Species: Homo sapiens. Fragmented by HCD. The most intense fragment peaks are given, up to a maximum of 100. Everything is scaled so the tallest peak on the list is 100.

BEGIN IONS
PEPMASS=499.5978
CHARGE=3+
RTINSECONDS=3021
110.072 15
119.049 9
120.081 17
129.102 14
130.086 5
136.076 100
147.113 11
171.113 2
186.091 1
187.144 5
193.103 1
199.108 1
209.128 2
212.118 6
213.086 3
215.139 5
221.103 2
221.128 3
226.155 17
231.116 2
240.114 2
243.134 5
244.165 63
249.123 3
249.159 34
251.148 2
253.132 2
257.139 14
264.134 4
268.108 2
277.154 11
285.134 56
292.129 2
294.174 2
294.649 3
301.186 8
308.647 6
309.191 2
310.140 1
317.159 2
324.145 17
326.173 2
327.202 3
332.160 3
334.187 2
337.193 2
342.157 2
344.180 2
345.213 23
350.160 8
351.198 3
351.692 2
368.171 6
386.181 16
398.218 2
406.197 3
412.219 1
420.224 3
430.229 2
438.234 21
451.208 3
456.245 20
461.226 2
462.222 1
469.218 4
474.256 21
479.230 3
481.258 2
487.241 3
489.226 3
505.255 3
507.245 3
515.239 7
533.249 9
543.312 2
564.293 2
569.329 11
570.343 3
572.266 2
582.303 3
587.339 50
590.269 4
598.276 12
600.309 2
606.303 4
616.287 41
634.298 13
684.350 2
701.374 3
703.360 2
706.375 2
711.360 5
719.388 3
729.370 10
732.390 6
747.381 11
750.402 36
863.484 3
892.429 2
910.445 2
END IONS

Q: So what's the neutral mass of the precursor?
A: Mass (neutral) 1495.772 Da, computed as (m/z − 1.00728) × 3.

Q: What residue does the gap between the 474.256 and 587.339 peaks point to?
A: Taking the difference yields 113.083, in agreement with leucine or isoleucine (L/I), residue mass 113.084.

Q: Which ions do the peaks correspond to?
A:
147.113,y1 +K
244.165,y2 +P
345.213,y3 +T
474.256,y4 +E
587.339,y5 +L
294.174,y5++
750.402,y6 +Y
863.484,y7 +L
285.134,b2 +HF
386.181,b3 +T
533.249,b4 +F
634.298,b5 +T
747.381,b6 +L
910.445,b7 +Y
129.102,y1-H2O
130.086,y1-NH3
226.155,y2-H2O
327.202,y3-H2O
456.245,y4-H2O
569.329,y5-H2O
732.390,y6-H2O
368.171,b3-H2O
515.239,b4-H2O
616.287,b5-H2O
308.647,b5-H2O++
729.370,b6-H2O
892.429,b7-H2O
257.139,a2
505.255,a4
606.303,a5
719.388,a6
171.113,int. TP-CO
187.144,int. TL-CO
199.108,int. TP
215.139,int. TL
221.128,int. FT-CO
243.134,int. LE
249.123,int. FT
249.159,int. LY-CO
277.154,int. LY
326.173,int. LET-H2O
344.180,int. LET
406.197,int. YLE
507.245,int. YLET
110.072,immonium H
120.081,immonium F
136.076,immonium Y

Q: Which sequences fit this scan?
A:
  HFTFTLYLETPK	99%